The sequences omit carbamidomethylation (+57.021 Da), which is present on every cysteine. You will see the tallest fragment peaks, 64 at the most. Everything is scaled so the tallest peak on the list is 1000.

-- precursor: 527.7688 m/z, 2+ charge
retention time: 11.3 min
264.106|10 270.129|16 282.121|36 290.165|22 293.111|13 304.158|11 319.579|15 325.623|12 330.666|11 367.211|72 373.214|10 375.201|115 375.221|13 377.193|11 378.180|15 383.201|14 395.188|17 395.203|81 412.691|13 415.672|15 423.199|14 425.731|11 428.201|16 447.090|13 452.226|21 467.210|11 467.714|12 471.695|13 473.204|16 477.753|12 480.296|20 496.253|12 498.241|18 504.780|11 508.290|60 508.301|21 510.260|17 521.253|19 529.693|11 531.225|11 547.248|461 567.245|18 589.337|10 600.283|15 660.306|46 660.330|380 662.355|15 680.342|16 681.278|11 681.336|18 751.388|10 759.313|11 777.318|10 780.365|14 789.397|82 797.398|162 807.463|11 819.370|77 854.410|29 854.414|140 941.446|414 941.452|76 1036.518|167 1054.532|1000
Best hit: LSGHLGDAER
Confidence: secure
Formula: C43H71N15O16 | Mass error: +2.6 ppm | Explained intensity: 72% | Cleavages seen: 7 of 9 | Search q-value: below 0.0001 | Protein match: Aminopeptidase P (BruAb1_1413, Q57C91) | Position in protein: 589-598 | Organism: Brucella abortus | Residues the ladder does not order: G6-D7, E9-R10
Labelled peaks: 282.121 internal-SGH | 304.158 y2+ | 330.666 y6++ | 367.211 a4+ | 375.201 y3+ | 377.193 b4-H2O+ | 395.203 b4+ | 423.199 internal-HLGD | 473.204 y4-NH3+ | 480.296 a5+ | 508.290 b5+ | 547.248 y5+ | 660.330 y6+ | 680.342 b7+ | 751.388 b8+ | 780.365 y7-NH3+ | 797.398 y7+ | 854.410 y8+ | 941.446 y9+ | 1054.532 precursor+

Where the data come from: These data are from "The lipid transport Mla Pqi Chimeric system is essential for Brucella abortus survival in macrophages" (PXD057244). The sample was prepared from Brucella abortus. Sample details: material: cell lysate; extract: Strep-tag affinity pull-down of MpcA (MagStrep XT beads). Digest: trypsin. The instrument was timsTOF Pro.